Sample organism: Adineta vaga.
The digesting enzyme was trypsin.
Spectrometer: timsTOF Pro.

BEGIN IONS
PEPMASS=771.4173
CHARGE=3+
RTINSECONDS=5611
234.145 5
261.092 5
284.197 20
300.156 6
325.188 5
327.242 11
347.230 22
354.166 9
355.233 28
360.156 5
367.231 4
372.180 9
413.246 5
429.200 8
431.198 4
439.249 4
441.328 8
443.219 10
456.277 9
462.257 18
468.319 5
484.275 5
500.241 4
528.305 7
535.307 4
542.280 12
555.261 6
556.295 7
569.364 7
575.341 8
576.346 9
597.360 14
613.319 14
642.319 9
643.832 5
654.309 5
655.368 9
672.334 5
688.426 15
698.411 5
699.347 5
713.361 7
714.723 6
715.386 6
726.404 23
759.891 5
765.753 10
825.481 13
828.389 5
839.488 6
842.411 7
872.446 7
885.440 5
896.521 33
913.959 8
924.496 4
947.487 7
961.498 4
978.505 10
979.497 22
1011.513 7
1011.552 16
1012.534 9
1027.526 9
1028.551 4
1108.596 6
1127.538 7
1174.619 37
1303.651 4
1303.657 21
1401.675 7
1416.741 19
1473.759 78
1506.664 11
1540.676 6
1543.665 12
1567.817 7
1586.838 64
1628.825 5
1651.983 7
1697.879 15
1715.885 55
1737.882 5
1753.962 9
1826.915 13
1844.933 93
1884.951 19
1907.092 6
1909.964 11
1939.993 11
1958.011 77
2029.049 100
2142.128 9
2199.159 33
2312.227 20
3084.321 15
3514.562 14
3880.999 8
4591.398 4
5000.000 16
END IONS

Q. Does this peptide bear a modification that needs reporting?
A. Modifications to report: none.

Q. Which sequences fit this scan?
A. IGIALEELGLEYDAHLIDISK
Confidence: 99%

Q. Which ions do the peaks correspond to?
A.
2029.049  y18
1844.933  y16
1473.759  y13
1958.011  y17
1586.838  y14
1715.885  y15
1174.619  y10
896.521  b9
2199.159  y20
355.233  b4
726.404  b7
347.230  y3
2312.227  precursor
284.197  b3
1416.741  b13
462.257  y4
1011.552  y9
1697.879  y15-18
688.426  y6
597.360  b6
825.481  y7
1826.915  y16-18
1939.993  y17-18
2142.128  y19
372.180  internal LEE
354.166  internal LEE-18
429.200  internal EELG
575.341  y5
913.959  y16-18^2
569.364  a6
839.488  b8
300.156  internal ELG
413.246  y7^2
468.319  b5
234.145  y2
698.411  a7
1303.651  y11

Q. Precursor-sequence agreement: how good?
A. -0.5 ppm, based on a calculated m/z of 771.4177.

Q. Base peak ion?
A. It is y18 at m/z 2029.049: the last 18 residues (ALEELGLEYDAHLIDISK), charge 1+.

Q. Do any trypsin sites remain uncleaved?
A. None were missed.

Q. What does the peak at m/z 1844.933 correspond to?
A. Assignment for m/z 1844.933: y16, i.e. the last 16 residues (EELGLEYDAHLIDISK), charge 1+.